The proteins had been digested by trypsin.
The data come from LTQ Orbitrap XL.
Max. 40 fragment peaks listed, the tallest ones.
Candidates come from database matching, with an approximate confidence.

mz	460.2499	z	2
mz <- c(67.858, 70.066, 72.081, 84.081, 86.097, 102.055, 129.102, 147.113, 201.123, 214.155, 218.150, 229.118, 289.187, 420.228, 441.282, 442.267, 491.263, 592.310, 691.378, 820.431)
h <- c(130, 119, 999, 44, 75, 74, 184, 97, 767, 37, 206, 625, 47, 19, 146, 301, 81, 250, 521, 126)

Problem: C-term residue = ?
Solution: K = lysine.

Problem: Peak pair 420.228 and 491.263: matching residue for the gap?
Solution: Gap of 71.035 observed, consistent with residue mass 71.037 for alanine (A).

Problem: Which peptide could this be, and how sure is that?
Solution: VEVTAMAAK (99%)

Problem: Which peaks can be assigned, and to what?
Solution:
  72.081 V immonium
  84.081 K-NH3 immonium
  102.055 E immonium
  129.102 y1-H2O
  147.113 y1
  201.123 a2
  218.150 y2
  229.118 b2
  289.187 y3
  420.228 y4
  491.263 y5
  592.310 y6
  691.378 y7
  820.431 y8

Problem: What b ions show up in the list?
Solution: b2.